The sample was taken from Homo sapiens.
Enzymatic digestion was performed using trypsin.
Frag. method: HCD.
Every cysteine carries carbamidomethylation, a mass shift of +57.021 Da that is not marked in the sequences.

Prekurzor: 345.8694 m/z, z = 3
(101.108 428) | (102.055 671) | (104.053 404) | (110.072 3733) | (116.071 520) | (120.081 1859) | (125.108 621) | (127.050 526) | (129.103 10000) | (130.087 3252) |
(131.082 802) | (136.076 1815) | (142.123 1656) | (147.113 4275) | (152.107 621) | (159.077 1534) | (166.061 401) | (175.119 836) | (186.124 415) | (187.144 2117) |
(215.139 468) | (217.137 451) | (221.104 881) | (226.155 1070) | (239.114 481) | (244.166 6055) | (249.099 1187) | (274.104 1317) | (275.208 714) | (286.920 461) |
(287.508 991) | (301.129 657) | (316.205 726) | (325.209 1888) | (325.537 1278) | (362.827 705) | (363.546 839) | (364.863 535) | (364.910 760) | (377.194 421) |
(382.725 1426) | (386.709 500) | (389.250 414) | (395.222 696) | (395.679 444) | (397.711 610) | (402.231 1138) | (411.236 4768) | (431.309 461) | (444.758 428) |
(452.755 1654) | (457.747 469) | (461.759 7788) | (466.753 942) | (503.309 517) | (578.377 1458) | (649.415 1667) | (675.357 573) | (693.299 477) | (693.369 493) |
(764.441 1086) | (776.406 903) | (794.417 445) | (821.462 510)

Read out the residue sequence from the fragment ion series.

A neutral mass of 1034.586 Da follows from the precursor at m/z 345.8694 with charge 3+.

y series, reading in from the C-terminus, initial value water plus a proton (19.018):
y1 147.113: +128.095 = K
y2 275.208: +128.095 = K
y3 431.309: +156.101 = R
y4 578.377: +147.068 = F
y5 649.415: +71.038 = A
y6 764.441: +115.026 = D
y7 821.462: +57.021 = G
Whole peptide (MH+) minus the last y ion: 214.13 = a mass that would fit L/I + T

From these steps alone: <gap 214.13>GDAFRKK.

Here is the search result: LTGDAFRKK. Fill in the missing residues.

- LT: calculated 214.132, observed 214.13
The whole peptide comes to 1034.587 Da, against 1034.586 measured.

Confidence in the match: 0.99
Marked peaks:
147.113  y1
275.208  y2
431.309  y3
578.377  y4
649.415  y5
325.209  y5^2
764.441  y6
382.725  y6^2
821.462  y7
411.236  y7^2
461.759  y8^2
215.139  b2
129.103  y1-H2O
130.087  y1-NH3
402.231  y7-H2O^2
452.755  y8-H2O^2
187.144  a2
244.166  a3
131.082  TG-CO internal
159.077  TG internal
274.104  TGD internal
503.309  AFRK internal
101.108  immonium K
120.081  immonium F